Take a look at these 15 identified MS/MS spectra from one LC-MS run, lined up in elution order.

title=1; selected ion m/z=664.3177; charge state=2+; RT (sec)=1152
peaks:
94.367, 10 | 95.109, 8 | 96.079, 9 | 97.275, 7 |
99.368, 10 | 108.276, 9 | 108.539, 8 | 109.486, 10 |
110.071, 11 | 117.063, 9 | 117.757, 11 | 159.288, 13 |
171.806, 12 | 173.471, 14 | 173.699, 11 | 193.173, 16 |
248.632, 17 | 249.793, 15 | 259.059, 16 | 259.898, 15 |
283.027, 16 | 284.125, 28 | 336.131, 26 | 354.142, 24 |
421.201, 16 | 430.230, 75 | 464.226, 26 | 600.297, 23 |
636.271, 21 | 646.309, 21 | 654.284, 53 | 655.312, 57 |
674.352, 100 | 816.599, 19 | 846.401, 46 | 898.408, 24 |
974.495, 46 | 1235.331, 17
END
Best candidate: ESHKGDPFPGEK (confidence 0.90)
Share of listed intensity explained: 62%
Bonds covered: 4 of 11
Neutral mass: 1326.621 Da
Peak identities: 110.071 (imm(H)), 284.125 (int(PGE)), 336.131 (b3-18), 354.142 (b3), 430.230 (y4), 464.226 (b4-18), 636.271 (b6-18), 654.284 (b6), 655.312 (precursor-18^2+), 674.352 (y6), 846.401 (y8), 898.408 (b8), 974.495 (y9)

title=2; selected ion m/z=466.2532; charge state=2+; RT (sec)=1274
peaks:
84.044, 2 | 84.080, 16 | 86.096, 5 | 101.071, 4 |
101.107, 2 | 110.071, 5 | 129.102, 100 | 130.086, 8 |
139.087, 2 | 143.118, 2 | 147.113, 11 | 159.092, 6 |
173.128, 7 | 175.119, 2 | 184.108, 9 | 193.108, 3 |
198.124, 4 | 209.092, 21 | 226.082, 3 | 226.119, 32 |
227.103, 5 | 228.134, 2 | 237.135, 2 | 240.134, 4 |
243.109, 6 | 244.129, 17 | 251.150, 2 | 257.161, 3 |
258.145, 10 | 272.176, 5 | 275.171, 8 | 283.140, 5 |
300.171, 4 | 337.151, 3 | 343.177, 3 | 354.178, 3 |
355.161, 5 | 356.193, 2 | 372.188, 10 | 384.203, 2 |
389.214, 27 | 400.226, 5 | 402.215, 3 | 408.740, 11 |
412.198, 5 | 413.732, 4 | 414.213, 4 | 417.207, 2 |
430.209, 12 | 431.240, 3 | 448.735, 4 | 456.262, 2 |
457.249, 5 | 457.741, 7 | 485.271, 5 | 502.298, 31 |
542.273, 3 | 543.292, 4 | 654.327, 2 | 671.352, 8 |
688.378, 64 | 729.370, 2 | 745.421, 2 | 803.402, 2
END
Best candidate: DKWLNQK (confidence 0.99)
Share of listed intensity explained: 81%
Bonds covered: 6 of 6
Neutral mass: 930.492 Da
Peak identities: 84.044 (imm(Q-17)), 84.080 (imm(K-17)), 86.096 (imm(L/I)), 101.071 (imm(Q)), 101.107 (imm(K)), 129.102 (y1-18), 130.086 (y1-17), 147.113 (y1), 159.092 (imm(W)), 226.119 (b2-18), 227.103 (b2-17), 228.134 (int(LN)), 243.109 (int(NQ)), 244.129 (b2), 257.161 (y2-18), 258.145 (y2-17), 272.176 (int(WL-28)), 275.171 (y2), 300.171 (int(WL)), 356.193 (int(LNQ)), 372.188 (y3-17), 389.214 (y3), 400.226 (y6-17^2+), 402.215 (a3), 408.740 (y6^2+), 412.198 (b3-18), 414.213 (int(WLN)), 430.209 (b3), 457.249 (precursor-18^2+), 457.741 (precursor-17^2+), 485.271 (y4-17), 502.298 (y4), 542.273 (int(WLNQ)), 543.292 (b4), 671.352 (y5-17), 688.378 (y5)

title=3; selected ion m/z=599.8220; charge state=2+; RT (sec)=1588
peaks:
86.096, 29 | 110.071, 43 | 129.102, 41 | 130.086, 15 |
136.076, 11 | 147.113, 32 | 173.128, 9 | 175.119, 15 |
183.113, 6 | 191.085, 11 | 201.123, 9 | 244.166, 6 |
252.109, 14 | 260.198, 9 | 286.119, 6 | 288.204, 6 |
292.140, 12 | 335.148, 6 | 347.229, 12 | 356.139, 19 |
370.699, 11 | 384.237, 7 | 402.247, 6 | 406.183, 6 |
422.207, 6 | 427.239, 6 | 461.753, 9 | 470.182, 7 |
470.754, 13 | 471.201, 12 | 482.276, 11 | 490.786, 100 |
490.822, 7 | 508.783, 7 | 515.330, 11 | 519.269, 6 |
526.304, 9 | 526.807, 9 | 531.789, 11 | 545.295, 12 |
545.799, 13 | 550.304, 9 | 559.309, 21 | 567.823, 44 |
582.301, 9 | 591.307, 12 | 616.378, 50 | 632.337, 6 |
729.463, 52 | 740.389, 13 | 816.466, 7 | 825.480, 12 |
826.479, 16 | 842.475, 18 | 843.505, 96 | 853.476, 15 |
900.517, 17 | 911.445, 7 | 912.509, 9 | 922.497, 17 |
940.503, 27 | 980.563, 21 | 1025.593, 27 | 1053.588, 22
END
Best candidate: M[Oxidation]AHNLTLNLR (confidence 0.99)
Share of listed intensity explained: 55%
Bonds covered: 9 of 9
Neutral mass: 1197.629 Da
Peak identities: 86.096 (imm(L/I)), 110.071 (imm(H)), 175.119 (y1), 191.085 (a2), 252.109 (int(HN)), 288.204 (y2), 292.140 (b5^2+), 356.139 (b3), 402.247 (y3), 406.183 (b4-64), 470.182 (b4), 482.276 (y8-17^2+), 490.786 (y8^2+), 515.330 (y4), 519.269 (b5-64), 526.304 (y9^2+), 526.807 (y9^2+ isotope), 567.823 (precursor-64^2+), 591.307 (precursor-17^2+), 616.378 (y5), 729.463 (y6), 826.479 (y7-17), 843.505 (y7), 911.445 (b8), 980.563 (y8)
Probable second peptide in the scan: LNRPMQLSIK, 2+, precursor 600.35. Ions: 147.113 (y1), 260.198 (y2), 347.229 (y3), 384.237 (b3), 740.389 (b6), 816.466 (y7), 853.476 (b7), 940.503 (b8), 1053.588 (b9)

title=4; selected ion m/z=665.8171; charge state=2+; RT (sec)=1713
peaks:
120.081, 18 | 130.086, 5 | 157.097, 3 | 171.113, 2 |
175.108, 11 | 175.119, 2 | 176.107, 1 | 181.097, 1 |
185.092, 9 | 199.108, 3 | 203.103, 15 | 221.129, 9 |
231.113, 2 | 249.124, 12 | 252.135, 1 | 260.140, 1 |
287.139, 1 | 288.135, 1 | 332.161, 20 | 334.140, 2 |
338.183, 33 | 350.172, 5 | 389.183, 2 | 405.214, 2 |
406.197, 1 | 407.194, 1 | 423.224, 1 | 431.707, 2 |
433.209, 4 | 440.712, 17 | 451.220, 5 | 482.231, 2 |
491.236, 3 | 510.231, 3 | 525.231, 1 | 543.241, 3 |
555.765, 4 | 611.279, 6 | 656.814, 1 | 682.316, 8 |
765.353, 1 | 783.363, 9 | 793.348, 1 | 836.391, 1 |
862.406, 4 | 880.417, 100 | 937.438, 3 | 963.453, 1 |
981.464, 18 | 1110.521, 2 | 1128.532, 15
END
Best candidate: TTFTPTATGDYR (confidence 0.99)
Share of listed intensity explained: 93%
Bonds covered: 9 of 11
Neutral mass: 1329.620 Da
Peak identities: 120.081 (imm(F)), 171.113 (int(TP-28)), 175.108 (a2), 175.119 (y1), 181.097 (int(TP-18)), 185.092 (b2-18), 199.108 (int(TP)), 203.103 (b2), 221.129 (int(TF-28)), 231.113 (int(TF-18)), 249.124 (int(TF)), 332.161 (b3-18), 338.183 (y2), 350.172 (b3), 423.224 (a4), 431.707 (y8-18^2+), 433.209 (b4-18), 440.712 (y8^2+), 451.220 (b4), 482.231 (y9-18^2+), 491.236 (y9^2+), 510.231 (y4), 543.241 (int(PTATGD)), 555.765 (y10-18^2+), 611.279 (y5), 656.814 (precursor-18^2+), 682.316 (y6), 765.353 (y7-18), 783.363 (y7), 862.406 (y8-18), 880.417 (y8), 963.453 (y9-18), 981.464 (y9), 1110.521 (y10-18), 1128.532 (y10)

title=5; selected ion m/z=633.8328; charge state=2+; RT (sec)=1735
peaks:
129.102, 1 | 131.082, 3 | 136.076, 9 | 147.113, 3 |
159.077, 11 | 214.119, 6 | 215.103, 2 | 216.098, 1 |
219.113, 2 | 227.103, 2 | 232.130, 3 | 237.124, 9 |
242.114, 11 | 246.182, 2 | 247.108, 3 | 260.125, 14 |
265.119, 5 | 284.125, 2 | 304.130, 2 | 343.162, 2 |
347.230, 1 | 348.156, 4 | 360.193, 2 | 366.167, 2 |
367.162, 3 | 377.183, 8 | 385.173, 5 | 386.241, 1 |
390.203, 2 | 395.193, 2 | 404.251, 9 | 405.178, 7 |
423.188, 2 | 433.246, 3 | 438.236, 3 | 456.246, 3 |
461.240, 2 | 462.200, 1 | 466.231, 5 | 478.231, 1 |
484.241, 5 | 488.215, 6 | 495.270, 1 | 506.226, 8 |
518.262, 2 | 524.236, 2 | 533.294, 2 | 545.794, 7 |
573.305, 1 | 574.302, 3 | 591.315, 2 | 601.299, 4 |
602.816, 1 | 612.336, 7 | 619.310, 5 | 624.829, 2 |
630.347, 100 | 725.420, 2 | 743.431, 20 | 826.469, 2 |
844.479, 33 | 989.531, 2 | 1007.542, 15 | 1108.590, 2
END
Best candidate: TGTYTIPEGTVK (confidence 0.99)
Share of listed intensity explained: 84%
Bonds covered: 10 of 11
Neutral mass: 1265.651 Da
Peak identities: 129.102 (y1-18), 131.082 (a2), 136.076 (imm(Y)), 147.113 (y1), 159.077 (b2), 227.103 (int(PE)), 232.130 (a3), 237.124 (int(TY-28)), 242.114 (b3-18), 246.182 (y2), 247.108 (int(TY-18)), 260.125 (b3), 265.119 (int(TY)), 284.125 (int(PEG)), 347.230 (y3), 348.156 (int(TYT-18)), 366.167 (int(TYT)), 385.173 (int(PEGT)), 386.241 (y4-18), 395.193 (a4), 404.251 (y4), 405.178 (b4-18), 423.188 (b4), 484.241 (int(PEGTV)), 495.270 (y9-18^2+), 506.226 (b5-18), 524.236 (b5), 533.294 (y5), 545.794 (y10-18^2+), 574.302 (y11-18^2+), 612.336 (y6-18), 619.310 (b6-18), 624.829 (precursor-18^2+), 630.347 (y6), 725.420 (y7-18), 743.431 (y7), 826.469 (y8-18), 844.479 (y8), 989.531 (y9-18), 1007.542 (y9), 1108.590 (y10)

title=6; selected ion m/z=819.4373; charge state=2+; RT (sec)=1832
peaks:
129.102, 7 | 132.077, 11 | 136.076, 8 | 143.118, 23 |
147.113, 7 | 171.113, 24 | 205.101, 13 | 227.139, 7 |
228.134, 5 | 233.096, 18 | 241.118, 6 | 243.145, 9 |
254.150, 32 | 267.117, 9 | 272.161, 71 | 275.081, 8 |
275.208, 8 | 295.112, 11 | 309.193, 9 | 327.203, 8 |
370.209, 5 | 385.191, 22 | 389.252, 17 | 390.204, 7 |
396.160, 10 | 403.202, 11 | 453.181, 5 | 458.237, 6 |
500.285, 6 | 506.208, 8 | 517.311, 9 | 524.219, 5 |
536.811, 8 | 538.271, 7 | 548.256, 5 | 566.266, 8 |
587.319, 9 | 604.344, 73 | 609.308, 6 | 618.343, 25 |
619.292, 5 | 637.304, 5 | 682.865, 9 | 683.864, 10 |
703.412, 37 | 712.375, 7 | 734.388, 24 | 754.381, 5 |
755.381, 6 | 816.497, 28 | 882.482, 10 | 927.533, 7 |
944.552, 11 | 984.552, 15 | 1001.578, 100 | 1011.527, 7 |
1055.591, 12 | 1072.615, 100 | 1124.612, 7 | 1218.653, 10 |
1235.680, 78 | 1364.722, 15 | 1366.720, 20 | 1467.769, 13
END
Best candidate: GITMYAGQLVSQNKK (confidence 0.99)
Share of listed intensity explained: 87%
Bonds covered: 13 of 14
Neutral mass: 1636.860 Da
Peak identities: 129.102 (y1-18), 136.076 (imm(Y)), 143.118 (a2), 147.113 (y1), 171.113 (b2), 205.101 (int(TM-28)), 233.096 (int(TM)), 243.145 (int(NK)), 254.150 (b3-18), 267.117 (int(MY-28)), 272.161 (b3), 275.208 (y2), 295.112 (int(MY)), 370.209 (int(AGQL)), 385.191 (b4-18), 389.252 (y3), 396.160 (int(TMY)), 403.202 (b4), 458.237 (int(SQNK)), 500.285 (y4-17), 517.311 (y4), 536.811 (y10^2+), 538.271 (a5), 548.256 (b5-18), 566.266 (b5), 587.319 (y5-17), 604.344 (y5), 609.308 (a6), 618.343 (y11^2+), 619.292 (b6-18), 637.304 (b6), 683.864 (y12^2+), 703.412 (y6), 734.388 (y13^2+), 816.497 (y7), 927.533 (y8-17), 944.552 (y8), 984.552 (y9-17), 1001.578 (y9), 1055.591 (y10-17), 1072.615 (y10), 1218.653 (y11-17), 1235.680 (y11), 1366.720 (y12), 1467.769 (y13)

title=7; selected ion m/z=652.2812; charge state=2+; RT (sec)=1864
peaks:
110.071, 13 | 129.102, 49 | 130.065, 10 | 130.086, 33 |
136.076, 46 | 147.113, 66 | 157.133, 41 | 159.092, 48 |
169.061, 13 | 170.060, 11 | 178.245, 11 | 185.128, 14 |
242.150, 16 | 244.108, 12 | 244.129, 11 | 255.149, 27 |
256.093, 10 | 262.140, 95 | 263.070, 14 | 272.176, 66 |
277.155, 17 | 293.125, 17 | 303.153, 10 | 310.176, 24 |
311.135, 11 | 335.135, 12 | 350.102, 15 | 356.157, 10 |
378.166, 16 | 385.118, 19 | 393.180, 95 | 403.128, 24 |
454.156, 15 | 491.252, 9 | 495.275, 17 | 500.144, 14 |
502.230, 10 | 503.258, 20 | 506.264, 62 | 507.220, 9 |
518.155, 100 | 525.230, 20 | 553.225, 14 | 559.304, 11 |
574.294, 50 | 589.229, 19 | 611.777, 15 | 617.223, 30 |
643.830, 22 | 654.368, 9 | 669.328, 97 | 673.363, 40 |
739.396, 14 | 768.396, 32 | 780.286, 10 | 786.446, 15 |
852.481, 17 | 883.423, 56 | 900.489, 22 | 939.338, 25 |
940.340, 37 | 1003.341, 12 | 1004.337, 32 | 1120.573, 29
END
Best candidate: EGSM[Oxidation]DVYLMDK (confidence 0.99)
Share of listed intensity explained: 52%
Bonds covered: 7 of 10
Neutral mass: 1302.548 Da
Peak identities: 129.102 (y1-18), 130.086 (y1-17), 136.076 (imm(Y)), 147.113 (y1), 169.061 (b2-18), 244.129 (y2-18), 256.093 (b3-18), 262.140 (y2), 263.070 (int(M[Oxidation]D)), 277.155 (int(YL)), 350.102 (int(SM[Oxidation]D)), 378.166 (int(DVY)), 393.180 (y3), 403.128 (b4-18), 491.252 (int(DVYL)), 506.264 (y4), 507.220 (y8-17^2+), 518.155 (b5-18), 617.223 (b6-18), 669.328 (y5), 768.396 (y6), 780.286 (b7-18), 883.423 (y7)

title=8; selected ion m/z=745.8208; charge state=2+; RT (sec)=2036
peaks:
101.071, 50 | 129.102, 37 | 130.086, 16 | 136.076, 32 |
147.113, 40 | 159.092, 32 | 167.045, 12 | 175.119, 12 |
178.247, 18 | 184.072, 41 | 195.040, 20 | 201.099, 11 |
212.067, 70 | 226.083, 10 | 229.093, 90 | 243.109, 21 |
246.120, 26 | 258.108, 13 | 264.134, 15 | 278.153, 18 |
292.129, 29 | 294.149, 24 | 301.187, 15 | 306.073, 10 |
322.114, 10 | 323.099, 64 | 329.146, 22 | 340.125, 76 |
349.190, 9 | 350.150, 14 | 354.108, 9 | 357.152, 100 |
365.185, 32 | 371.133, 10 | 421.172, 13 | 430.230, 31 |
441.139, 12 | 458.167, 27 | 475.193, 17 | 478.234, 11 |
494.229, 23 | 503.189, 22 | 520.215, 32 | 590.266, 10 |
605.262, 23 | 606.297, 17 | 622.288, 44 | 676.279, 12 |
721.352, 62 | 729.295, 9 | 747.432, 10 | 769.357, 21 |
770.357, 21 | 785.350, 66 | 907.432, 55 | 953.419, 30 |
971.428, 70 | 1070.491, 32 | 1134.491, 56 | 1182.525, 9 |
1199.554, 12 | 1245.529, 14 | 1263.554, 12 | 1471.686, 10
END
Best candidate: NNQYWYQEAM[Oxidation]K (confidence 0.99)
Share of listed intensity explained: 73%
Bonds covered: 9 of 10
Neutral mass: 1489.627 Da
Peak identities: 101.071 (imm(Q)), 129.102 (y1-18), 130.086 (y1-17), 136.076 (imm(Y)), 147.113 (y1), 159.092 (imm(W)), 201.099 (a2), 212.067 (b2-17), 229.093 (b2), 243.109 (int(NQ)), 258.108 (int(QE)), 264.134 (int(QY-28)), 292.129 (int(QY)), 294.149 (y2), 301.187 (y3-64), 329.146 (int(QEA)), 340.125 (b3-17), 350.150 (int(YW)), 357.152 (b3), 365.185 (y3), 421.172 (int(YQE)), 430.230 (y4-64), 494.229 (y4), 503.189 (b4-17), 520.215 (b4), 605.262 (y5-17), 622.288 (y5), 721.352 (y6-64), 785.350 (y6), 907.432 (y7-64), 953.419 (y7-18), 971.428 (y7), 1070.491 (y8-64), 1134.491 (y8), 1245.529 (y9-17)

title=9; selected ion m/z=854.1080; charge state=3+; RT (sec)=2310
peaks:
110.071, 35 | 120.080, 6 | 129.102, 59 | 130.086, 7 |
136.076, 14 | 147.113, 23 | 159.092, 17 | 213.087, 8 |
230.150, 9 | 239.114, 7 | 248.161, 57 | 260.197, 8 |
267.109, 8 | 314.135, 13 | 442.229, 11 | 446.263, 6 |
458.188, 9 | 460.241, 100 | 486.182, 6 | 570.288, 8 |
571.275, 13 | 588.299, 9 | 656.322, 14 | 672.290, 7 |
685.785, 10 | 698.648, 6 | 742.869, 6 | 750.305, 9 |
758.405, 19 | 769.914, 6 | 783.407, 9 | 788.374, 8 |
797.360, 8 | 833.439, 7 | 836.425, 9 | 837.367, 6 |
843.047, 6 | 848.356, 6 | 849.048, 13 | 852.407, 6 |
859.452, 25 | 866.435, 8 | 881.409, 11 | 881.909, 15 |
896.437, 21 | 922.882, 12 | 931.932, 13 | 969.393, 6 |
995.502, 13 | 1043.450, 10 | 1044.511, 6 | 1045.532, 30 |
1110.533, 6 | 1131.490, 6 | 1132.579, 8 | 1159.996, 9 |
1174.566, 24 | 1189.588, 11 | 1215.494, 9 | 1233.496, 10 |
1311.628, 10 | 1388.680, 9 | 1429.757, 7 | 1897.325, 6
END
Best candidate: KLTMQQVETIAQGHVYTGEDALK (confidence 0.90)
Share of listed intensity explained: 27%
Bonds covered: 9 of 22
Neutral mass: 2559.302 Da
Peak identities: 110.071 (imm(H)), 129.102 (y1-18), 130.086 (y1-17), 136.076 (imm(Y)), 147.113 (y1), 260.197 (y2), 446.263 (y4), 742.869 (y14-17^2+), 783.407 (b14^2+), 866.435 (y16^2+), 896.437 (y8), 995.502 (y9), 1132.579 (y10), 1189.588 (y11), 1388.680 (y13)

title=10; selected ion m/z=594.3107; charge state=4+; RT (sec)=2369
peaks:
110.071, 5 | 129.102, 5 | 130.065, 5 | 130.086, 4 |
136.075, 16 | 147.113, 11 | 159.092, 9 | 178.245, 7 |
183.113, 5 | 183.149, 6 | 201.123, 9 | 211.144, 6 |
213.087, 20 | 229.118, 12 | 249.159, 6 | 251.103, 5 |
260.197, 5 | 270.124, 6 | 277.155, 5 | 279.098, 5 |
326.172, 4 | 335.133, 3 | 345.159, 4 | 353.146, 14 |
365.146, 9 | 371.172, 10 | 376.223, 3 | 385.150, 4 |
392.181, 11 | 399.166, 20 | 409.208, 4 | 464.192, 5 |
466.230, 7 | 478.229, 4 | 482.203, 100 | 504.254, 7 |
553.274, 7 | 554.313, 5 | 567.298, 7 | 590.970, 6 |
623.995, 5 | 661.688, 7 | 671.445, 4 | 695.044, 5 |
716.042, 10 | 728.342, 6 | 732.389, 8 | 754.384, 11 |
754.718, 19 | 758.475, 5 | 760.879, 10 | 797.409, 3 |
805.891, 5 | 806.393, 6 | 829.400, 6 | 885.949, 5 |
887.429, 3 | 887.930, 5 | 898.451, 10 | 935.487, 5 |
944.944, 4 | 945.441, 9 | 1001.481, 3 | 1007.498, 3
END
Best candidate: IDYLVIHHM[Oxidation]EPDHSGGLALLK (confidence 0.99)
Share of listed intensity explained: 34%
Bonds covered: 13 of 20
Neutral mass: 2373.214 Da
Peak identities: 110.071 (imm(H)), 129.102 (y1-18), 130.086 (y1-17), 136.075 (imm(Y)), 147.113 (y1), 201.123 (a2), 229.118 (b2), 260.197 (y2), 376.223 (int(YLV)), 392.181 (b3), 553.274 (y15^3+), 554.313 (y11^2+), 590.970 (y16^3+), 623.995 (y17^3+), 661.688 (y18^3+), 671.445 (y7), 716.042 (y19^3+), 754.384 (y20^3+), 754.718 (y20^3+ isotope), 758.475 (y8), 760.879 (y14^2+), 885.949 (y16^2+), 935.487 (y17^2+), 1001.481 (b18^2+)

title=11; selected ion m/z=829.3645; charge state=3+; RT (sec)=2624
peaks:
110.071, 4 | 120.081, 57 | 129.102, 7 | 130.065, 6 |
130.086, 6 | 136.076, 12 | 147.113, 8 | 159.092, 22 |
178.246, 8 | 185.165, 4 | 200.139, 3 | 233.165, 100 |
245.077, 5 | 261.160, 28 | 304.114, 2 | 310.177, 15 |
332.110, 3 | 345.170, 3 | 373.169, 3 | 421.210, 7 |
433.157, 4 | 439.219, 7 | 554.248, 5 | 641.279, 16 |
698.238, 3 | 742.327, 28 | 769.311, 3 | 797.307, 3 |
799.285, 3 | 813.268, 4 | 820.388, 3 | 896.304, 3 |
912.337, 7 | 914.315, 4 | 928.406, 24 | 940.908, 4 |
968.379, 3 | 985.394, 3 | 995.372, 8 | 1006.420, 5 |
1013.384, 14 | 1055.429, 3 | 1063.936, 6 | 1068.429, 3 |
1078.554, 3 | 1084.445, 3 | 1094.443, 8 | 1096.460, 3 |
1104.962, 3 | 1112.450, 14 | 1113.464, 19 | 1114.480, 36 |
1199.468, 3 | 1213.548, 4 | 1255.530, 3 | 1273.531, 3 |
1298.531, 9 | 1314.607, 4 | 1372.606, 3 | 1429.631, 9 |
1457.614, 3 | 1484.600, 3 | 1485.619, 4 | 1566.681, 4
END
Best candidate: FIVDDENSHDTVWWTSDEYK (confidence 0.99)
Share of listed intensity explained: 77%
Bonds covered: 15 of 19
Neutral mass: 2485.072 Da
Peak identities: 110.071 (imm(H)), 120.081 (imm(F)), 129.102 (y1-18), 130.086 (y1-17), 136.076 (imm(Y)), 147.113 (y1), 159.092 (imm(W)), 233.165 (a2), 245.077 (int(DE)), 261.160 (b2), 304.114 (int(TSD)), 310.177 (y2), 332.110 (int(SDE)), 345.170 (int(WW-28)), 373.169 (int(WW)), 421.210 (y3-18), 433.157 (int(TSDE)), 439.219 (y3), 554.248 (y4), 641.279 (y5), 742.327 (y6), 928.406 (y7), 1006.420 (y16^2+), 1055.429 (y17-17^2+), 1063.936 (y17^2+), 1104.962 (y18-17^2+), 1113.464 (y18^2+), 1114.480 (y8), 1213.548 (y9), 1255.530 (b11-18), 1273.531 (b11), 1314.607 (y10), 1372.606 (b12), 1429.631 (y11), 1566.681 (y12)

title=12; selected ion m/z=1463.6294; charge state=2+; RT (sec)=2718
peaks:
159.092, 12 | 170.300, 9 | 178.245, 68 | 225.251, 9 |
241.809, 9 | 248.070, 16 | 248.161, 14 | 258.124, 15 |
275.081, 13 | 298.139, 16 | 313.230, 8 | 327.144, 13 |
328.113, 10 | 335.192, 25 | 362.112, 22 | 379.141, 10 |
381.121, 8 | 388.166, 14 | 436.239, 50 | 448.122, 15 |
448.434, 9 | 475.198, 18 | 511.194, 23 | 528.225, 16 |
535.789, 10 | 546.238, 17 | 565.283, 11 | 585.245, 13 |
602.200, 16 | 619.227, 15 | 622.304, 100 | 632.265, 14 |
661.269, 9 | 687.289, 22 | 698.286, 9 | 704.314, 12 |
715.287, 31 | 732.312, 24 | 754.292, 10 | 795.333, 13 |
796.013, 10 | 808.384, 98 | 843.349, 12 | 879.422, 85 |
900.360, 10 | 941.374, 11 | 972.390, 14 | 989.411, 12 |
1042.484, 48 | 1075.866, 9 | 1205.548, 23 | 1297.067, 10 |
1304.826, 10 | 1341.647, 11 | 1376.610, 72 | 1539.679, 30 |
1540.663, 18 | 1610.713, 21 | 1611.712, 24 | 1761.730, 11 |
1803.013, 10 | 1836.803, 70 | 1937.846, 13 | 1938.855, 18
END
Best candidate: WASC[Carbamidomethyl]NLGAETPEAYGNYYAWGETSTK (confidence 0.99)
Share of listed intensity explained: 71%
Bonds covered: 17 of 25
Neutral mass: 2925.244 Da
Peak identities: 159.092 (imm(W)), 248.070 (int(SC[Carbamidomethyl])), 248.161 (y2), 258.124 (b2), 275.081 (int(C[Carbamidomethyl]N)), 298.139 (int(PEA)), 327.144 (b3-18), 335.192 (y3), 362.112 (int(SC[Carbamidomethyl]N)), 388.166 (int(C[Carbamidomethyl]NL)), 436.239 (y4), 475.198 (int(SC[Carbamidomethyl]NL)), 565.283 (y5), 602.200 (b5-17), 619.227 (b5), 622.304 (y6), 632.265 (int(PEAYGN)), 704.314 (a6), 715.287 (b6-17), 732.312 (b6), 808.384 (y7), 843.349 (b8-17), 879.422 (y8), 972.390 (b9-17), 989.411 (b9), 1042.484 (y9), 1205.548 (y10), 1376.610 (y12), 1539.679 (y13), 1610.713 (y14), 1611.712 (y14 isotope), 1836.803 (y16), 1937.846 (y17), 1938.855 (y17 isotope)

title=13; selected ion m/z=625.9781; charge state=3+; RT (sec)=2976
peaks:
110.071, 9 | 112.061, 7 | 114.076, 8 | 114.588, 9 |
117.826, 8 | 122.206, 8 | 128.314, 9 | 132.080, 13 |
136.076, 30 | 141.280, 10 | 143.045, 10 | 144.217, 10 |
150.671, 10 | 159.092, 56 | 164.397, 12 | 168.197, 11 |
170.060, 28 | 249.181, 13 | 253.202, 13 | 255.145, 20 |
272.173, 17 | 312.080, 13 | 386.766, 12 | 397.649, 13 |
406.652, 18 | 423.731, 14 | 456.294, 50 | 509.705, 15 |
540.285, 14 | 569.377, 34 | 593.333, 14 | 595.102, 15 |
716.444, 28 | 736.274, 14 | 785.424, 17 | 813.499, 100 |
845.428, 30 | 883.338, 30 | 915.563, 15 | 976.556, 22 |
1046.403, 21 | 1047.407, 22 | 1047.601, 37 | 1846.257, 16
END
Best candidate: WDGADFHAYPFIALPR (confidence 0.99)
Share of listed intensity explained: 50%
Bonds covered: 8 of 15
Neutral mass: 1874.912 Da
Peak identities: 110.071 (imm(H)), 136.076 (imm(Y)), 159.092 (imm(W)), 255.145 (y2-17), 272.173 (y2), 456.294 (y4), 569.377 (y5), 716.444 (y6), 813.499 (y7), 845.428 (y15^2+), 976.556 (y8), 1047.601 (y9)

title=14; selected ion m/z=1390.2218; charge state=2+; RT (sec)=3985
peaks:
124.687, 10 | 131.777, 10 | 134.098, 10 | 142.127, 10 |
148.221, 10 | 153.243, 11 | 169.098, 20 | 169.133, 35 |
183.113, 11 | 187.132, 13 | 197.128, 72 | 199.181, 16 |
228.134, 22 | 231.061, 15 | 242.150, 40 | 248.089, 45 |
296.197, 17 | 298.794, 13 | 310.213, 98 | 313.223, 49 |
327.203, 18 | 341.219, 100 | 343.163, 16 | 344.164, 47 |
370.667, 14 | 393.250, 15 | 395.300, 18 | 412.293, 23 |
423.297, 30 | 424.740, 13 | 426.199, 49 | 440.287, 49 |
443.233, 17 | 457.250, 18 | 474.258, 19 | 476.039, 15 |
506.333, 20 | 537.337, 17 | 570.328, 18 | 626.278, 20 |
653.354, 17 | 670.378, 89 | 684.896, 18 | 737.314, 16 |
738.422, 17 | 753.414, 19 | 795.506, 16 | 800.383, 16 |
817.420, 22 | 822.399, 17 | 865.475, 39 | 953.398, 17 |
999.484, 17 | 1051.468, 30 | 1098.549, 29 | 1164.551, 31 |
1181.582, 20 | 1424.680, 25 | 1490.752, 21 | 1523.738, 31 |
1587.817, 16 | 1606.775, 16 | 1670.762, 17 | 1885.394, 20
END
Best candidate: AGLVVPAEQPEGENVLM[Oxidation]LVM[Oxidation]PVLLND (confidence 0.90)
Share of listed intensity explained: 55%
Bonds covered: 10 of 25
Neutral mass: 2778.429 Da
Peak identities: 231.061 (y2-17), 242.150 (b3), 248.089 (y2), 296.197 (int(VVP)), 310.213 (int(PVL)), 313.223 (a4), 327.203 (int(NVL)), 341.219 (b4), 343.163 (y3-18), 344.164 (int(VM[Oxidation]P)), 412.293 (a5), 423.297 (int(PVLL)), 426.199 (int(PAEQ)), 440.287 (b5), 443.233 (int(VM[Oxidation]PV)), 457.250 (int(LVM[Oxidation]P)), 474.258 (y4), 537.337 (b6), 626.278 (int(PEGENV)), 653.354 (y6-17), 670.378 (y6), 753.414 (y7-64), 800.383 (y7-17), 817.420 (y7), 865.475 (b9), 1490.752 (b15)

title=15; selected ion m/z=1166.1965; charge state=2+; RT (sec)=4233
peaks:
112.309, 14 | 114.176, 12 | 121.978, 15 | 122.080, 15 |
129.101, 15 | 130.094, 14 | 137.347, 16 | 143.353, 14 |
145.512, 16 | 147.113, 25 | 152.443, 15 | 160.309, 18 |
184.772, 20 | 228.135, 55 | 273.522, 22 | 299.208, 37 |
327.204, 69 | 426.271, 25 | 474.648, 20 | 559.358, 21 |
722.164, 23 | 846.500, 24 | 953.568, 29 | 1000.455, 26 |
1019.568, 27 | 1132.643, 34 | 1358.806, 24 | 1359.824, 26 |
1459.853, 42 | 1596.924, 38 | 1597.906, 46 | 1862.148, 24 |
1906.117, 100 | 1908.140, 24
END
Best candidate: GGIVVPVIHTLLLTVLAMSIER (confidence 0.90)
Share of listed intensity explained: 53%
Bonds covered: 8 of 21
Neutral mass: 2330.378 Da
Peak identities: 228.135 (b3), 299.208 (a4), 327.204 (b4), 426.271 (b5), 846.500 (y15-18^2+), 953.568 (y17^2+), 1019.568 (y9), 1132.643 (y10), 1358.806 (y12), 1459.853 (y13), 1596.924 (y14), 1906.117 (y17)

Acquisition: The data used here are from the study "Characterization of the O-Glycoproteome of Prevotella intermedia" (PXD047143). The sample is from Prevotella intermedia ATCC 25611 = DSM 20706. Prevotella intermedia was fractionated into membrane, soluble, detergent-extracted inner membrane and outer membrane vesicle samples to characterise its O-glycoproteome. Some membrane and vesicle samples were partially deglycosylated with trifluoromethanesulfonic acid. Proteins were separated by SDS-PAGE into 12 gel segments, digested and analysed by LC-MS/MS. Recorded for this sample: strain: ATCC 25611. The protease here was trypsin. The experiment used Orbitrap Fusion Lumos as its mass spectrometer.